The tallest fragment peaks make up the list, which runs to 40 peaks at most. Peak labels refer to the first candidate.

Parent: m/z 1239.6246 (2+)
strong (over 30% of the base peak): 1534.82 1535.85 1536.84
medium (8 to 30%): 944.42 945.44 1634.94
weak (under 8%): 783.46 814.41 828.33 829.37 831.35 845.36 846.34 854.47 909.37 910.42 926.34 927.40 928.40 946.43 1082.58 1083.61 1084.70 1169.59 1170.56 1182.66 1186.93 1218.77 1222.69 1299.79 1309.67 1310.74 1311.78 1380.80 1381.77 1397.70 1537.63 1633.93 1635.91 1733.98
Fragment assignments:
- 783.46: y7
- 854.47: y8
- 1082.58: y10
- 1309.67: y13
- 1534.82: y16
- 1633.93: y17
- 845.36: b8
- 944.42: b9
- 1169.59: b12
- 828.33: b8-NH3
- 926.34: b9-H2O
- 927.40: b9-NH3
- 846.34: b8 isotope
- 928.40: b9-NH3 isotope
- 945.44: b9 isotope
Peptide candidates:
- NAIDDGC(+57.02)VVPGAGAVEVAMAEALIK(+8.01) (0.90)
PTMs: carbamidomethylation on C7 and a heavy SILAC label on K25
Elemental formula: C99[13C]6H176N26[15N]2O36S2
Precursor mass error: -1.6 ppm
Organism: Homo sapiens
Precursor neutral mass: 2477.235 Da
Order not fixed by the main ion series: N1-V8, P10-A12, G13-V15, E16-V17, M19-K25

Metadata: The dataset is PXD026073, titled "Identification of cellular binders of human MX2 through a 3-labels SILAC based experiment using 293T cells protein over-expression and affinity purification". The sample was taken from Homo sapiens. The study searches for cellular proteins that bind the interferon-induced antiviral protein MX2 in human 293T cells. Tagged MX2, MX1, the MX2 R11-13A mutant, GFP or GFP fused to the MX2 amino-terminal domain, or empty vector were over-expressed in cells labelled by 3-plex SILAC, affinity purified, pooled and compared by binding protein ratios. Conditions of this sample: strain: 293T; material: cell lysate; extract: streptavidin affinity purification. Digest: trypsin. The instrument was LTQ Orbitrap Velos. Fragment masses are of low resolution, good to about 0.5 m/z.